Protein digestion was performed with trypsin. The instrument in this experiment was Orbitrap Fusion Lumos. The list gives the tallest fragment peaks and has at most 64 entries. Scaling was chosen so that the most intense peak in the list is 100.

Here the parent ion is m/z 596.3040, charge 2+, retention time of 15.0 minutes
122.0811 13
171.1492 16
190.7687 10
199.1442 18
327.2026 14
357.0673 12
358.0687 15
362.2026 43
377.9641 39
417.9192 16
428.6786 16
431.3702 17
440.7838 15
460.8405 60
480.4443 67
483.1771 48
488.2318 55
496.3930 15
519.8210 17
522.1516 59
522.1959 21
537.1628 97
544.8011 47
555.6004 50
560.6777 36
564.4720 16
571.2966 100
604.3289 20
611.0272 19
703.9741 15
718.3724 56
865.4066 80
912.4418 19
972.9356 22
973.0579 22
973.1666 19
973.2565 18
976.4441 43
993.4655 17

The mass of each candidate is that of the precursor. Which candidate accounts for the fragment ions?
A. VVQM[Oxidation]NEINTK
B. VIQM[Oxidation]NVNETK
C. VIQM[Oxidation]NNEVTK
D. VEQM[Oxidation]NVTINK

The answer is A. Matches (b and y ions) = 7 for A, 0 for B, 0 for C and 0 for D.

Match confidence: 0.99
Explained peaks: 362.2026 -> y3, 604.3289 -> y5, 718.3724 -> y6, 865.4066 -> y7, 993.4655 -> y8, 199.1442 -> b2, 327.2026 -> b3, 976.4441 -> y8-17, 488.2318 -> y8-18^2+, 171.1492 -> a2